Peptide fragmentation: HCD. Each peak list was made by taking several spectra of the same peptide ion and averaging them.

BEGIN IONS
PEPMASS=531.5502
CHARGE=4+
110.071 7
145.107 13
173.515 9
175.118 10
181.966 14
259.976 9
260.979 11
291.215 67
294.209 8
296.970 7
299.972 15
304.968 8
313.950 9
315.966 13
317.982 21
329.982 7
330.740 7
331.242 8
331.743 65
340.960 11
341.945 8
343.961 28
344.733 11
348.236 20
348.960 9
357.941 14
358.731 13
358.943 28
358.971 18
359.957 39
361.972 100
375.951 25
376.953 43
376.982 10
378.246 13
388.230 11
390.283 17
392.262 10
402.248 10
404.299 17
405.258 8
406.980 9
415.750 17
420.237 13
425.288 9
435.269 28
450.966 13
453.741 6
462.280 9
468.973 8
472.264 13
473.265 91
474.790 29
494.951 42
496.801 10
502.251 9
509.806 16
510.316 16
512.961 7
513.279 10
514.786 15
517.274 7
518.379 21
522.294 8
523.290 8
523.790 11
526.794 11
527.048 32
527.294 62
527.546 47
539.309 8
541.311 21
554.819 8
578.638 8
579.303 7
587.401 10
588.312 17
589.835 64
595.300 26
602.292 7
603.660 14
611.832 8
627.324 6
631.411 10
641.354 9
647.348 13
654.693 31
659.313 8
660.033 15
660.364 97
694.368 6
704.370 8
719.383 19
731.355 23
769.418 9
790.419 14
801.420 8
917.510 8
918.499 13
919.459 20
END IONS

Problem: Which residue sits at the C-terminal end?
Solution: Lysine (K)

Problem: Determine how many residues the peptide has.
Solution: 14 residues.

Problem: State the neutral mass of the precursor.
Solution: M = (m/z − 1.00728) × 4 = 2122.172 Da.

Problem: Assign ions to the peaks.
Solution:
mz,ion
145.11,whole tag
291.22,y1
294.21,b3(2+)
331.74,y3(2+)
358.73,b4(2+)
390.28,y2
415.75,b5(2+)
473.27,b6(2+)
474.79,y6(2+)
514.79,b7-18(2+)
523.79,b7(2+)
527.05,precursor-18(4+)
527.29,precursor-17(4+)
527.55,precursor-17(4+)+i
539.31,y7(2+)
578.64,b12(3+)
579.30,b8-18(2+)
588.31,b8(2+)
589.84,y8(2+)
603.66,y12(3+)
641.35,y13(3+)
647.35,y9(2+)
704.37,y10(2+)
731.36,b11(2+)

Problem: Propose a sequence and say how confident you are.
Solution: (itraq4)-GIK(itraq4)ENDTEGNDK(itraq4)VK(itraq4) [0.99]

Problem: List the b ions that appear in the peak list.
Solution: b3, b4, b5, b6, b7, b8, b11 and b12.

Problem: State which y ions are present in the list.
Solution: y1, y2, y3, y6, y7, y8, y9, y10, y12 and y13.

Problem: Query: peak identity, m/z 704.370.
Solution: The peak at m/z 704.370 comes from y10(2+), that is, the last 10 residues (NDTEGNDKVK), charge 2+.